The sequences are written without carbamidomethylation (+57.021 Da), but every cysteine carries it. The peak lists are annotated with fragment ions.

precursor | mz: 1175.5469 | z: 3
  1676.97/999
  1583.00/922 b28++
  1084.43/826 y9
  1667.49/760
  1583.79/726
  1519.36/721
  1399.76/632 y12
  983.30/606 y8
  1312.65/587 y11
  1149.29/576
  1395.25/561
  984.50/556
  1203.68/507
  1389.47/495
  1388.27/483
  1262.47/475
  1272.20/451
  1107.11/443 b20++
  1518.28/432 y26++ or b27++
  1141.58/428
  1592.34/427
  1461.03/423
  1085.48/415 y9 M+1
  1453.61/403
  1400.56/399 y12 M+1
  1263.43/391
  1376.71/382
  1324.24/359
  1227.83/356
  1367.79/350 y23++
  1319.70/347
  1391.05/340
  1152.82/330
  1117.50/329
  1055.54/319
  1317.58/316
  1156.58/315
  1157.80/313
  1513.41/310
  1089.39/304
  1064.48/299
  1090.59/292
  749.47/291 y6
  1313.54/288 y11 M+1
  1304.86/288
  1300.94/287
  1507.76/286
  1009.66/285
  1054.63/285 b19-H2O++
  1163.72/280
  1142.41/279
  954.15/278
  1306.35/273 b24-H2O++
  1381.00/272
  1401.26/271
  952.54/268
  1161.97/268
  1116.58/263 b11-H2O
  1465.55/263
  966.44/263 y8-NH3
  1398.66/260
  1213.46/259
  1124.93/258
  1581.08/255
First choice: GLATFSLTEDVLKDEYDDLSDLTSM[Oxidation]QMESVR
Match confidence: likely
Runners-up: GLATFSLTEDVLKDEYDDLSDLTSMQM[Oxidation]ESVR [long shot]

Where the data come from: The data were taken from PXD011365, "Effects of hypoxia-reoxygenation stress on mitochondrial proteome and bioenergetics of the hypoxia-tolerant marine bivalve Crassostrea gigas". Source organism: Magallana gigas. Sample details: material: gill mitochondria; extract: phosphoprotein-enriched mitochondrial proteins. Digest: trypsin. Fragments were measured at unit resolution, so match them within 0.5 m/z.